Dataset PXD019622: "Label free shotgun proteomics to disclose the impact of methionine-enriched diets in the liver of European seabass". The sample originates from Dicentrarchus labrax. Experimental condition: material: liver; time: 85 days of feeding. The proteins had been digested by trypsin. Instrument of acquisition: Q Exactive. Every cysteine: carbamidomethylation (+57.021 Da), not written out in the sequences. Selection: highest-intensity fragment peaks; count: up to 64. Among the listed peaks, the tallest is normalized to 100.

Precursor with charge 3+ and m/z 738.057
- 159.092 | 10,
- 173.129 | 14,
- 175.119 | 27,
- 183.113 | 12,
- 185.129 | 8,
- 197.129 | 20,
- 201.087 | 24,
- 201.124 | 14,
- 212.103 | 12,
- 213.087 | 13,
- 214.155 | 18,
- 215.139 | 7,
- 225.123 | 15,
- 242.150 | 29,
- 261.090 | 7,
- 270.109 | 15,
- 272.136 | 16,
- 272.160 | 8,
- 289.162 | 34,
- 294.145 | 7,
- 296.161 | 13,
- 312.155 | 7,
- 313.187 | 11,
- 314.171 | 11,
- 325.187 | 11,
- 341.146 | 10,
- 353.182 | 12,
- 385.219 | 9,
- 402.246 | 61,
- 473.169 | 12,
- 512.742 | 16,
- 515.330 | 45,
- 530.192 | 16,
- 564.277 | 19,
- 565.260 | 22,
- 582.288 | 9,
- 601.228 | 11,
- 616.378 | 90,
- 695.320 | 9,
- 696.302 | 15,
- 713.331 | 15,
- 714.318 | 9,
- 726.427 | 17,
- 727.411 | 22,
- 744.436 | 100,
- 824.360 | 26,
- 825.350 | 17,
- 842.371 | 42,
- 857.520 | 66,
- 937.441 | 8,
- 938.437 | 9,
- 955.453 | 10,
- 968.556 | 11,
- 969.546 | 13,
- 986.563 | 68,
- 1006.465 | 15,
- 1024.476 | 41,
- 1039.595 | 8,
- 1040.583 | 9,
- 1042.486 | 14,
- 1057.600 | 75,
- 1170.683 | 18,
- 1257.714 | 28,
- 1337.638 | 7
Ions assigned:
| m/z | ion |
|---|---|
| 175.119 | y1 |
| 289.162 | y2 |
| 402.246 | y3 |
| 515.330 | y4 |
| 616.378 | y5 |
| 744.436 | y6 |
| 857.520 | y7 |
| 986.563 | y8 |
| 1057.600 | y9 |
| 1170.683 | y10 |
| 1257.714 | y11 |
| 242.150 | b2 |
| 313.187 | b3 |
| 582.288 | b6 |
| 713.331 | b7 |
| 842.371 | b8 |
| 955.453 | b9 |
| 1042.486 | b10 |
| 272.136 | y2-NH3 |
| 385.219 | y3-NH3 |
| 726.427 | y6-H2O |
| 727.411 | y6-NH3 |
| 968.556 | y8-H2O |
| 1039.595 | y9-H2O |
| 1040.583 | y9-NH3 |
| 225.123 | b2-NH3 |
| 296.161 | b3-NH3 |
| 353.182 | b4-NH3 |
| 564.277 | b6-H2O |
| 565.260 | b6-NH3 |
| 695.320 | b7-H2O |
| 696.302 | b7-NH3 |
| 824.360 | b8-H2O |
| 825.350 | b8-NH3 |
| 937.441 | b9-H2O |
| 938.437 | b9-NH3 |
| 1024.476 | b10-H2O |
| 1337.638 | b13-H2O |
| 214.155 | a2 |
| 173.129 | int(IS-CO) |
| 183.113 | int(IS-H2O) |
| 185.129 | int(LA) |
| 197.129 | int(TI-H2O) |
| 201.087 | int(AE) |
| 201.124 | int(IS) |
| 213.087 | int(PD) |
| 215.139 | int(TI) |
| 261.090 | int(ME) |
| 270.109 | int(GPD) |
| 272.160 | int(SLA) |
| 314.171 | int(LAE) |
| 341.146 | int(AGPD) |
| 473.169 | int(PDME) |
Candidate peptides: {"QLAGPDMEISLAELQTILNR": "firm"}
Mods: none
Formula: C95H162N26O32S
Intensity explained: 91%
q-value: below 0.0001
Protein: Calpain-1 catalytic subunit (capn1, A0A8C4HFM4)
Position in protein: 546-565
Protein's organism: Dicentrarchus labrax
Residues the ladder does not order: Q1-L2, G4-D6